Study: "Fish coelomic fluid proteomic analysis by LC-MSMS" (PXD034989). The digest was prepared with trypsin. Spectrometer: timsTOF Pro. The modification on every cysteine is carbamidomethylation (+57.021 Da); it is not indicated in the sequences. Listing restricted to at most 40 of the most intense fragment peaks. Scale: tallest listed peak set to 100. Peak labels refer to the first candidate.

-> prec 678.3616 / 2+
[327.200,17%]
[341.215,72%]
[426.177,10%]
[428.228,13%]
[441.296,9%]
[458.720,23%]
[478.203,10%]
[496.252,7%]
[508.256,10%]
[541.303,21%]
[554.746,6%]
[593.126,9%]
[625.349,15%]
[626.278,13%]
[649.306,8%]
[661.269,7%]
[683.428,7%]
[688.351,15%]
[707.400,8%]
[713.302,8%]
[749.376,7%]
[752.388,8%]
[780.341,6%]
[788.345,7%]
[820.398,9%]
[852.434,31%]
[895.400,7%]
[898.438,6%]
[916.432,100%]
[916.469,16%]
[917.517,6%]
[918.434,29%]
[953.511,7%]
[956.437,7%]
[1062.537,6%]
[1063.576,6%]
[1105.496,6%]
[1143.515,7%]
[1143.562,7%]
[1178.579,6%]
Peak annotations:
327.200,int(VQV)
341.215,b3
428.228,y4
458.720,y8^2+
508.256,y9^2+
541.303,y5
626.278,int(PMM[Oxidation]LH)
688.351,y6
852.434,y8-CH4SO
898.438,y8-H2O
916.432,y8
1143.562,y10
ID: IVQVPMM[Oxidation]LHSGK
Certainty: likely, 80%
Runners-up: IVQVPM[Oxidation]MLHSGK [long shot, 15%]
Precursor neutral mass: 1354.709 Da